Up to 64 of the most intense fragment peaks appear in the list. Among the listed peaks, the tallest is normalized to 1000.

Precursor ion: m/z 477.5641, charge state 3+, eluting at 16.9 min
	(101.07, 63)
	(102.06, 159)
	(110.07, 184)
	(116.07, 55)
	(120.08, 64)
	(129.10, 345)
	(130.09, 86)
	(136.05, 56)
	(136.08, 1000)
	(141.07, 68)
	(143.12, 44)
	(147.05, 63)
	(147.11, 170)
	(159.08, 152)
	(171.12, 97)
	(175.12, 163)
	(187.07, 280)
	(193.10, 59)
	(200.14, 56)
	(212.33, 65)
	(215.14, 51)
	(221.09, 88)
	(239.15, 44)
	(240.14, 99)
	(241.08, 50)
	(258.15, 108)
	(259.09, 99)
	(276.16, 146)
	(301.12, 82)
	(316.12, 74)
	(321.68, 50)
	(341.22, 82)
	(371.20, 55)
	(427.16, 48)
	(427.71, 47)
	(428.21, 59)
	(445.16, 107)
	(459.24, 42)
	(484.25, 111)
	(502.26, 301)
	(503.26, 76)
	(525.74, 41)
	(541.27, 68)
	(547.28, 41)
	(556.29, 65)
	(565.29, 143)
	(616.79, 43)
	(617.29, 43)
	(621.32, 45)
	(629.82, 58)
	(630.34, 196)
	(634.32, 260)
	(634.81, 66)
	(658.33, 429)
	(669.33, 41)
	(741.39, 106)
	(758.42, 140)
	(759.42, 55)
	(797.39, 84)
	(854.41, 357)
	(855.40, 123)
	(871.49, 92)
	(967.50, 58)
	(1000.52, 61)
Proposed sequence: YGENIGYSEKDR - 99%
Molecular formula: C61H91N17O23; Calculated mass: 1429.6474 Da; Backbone bonds with an ion: 8 of 11; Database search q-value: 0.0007; Protein: Sodium/potassium-transporting ATPase subunit beta-1 (ATP1B1, P05026); Location: 279-290; Protein's organism: Homo sapiens; Precursor neutral mass: 1429.670 Da
Peak identities: immonium E (102.06); immonium Y (136.08); y(1) (175.12); a(2) (193.10); b(2) (221.09); GEN internal (301.12); y(7) 2+ (427.71); y(8) 2+ (484.25); y(9) 2+ (541.27); y(4) (547.28); y(5)-NH3 (617.29); y(5) (634.32); y(6) (797.39); y(7) (854.41); y(8) (967.50)

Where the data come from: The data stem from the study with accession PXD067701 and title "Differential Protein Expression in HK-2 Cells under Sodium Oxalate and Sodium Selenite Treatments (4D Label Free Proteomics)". Sample organism: Homo sapiens. Conditions of this sample: strain: HK-2; material: cells. Proteolysis: trypsin. The spectra come from Q Exactive, and fragmentation was by HCD.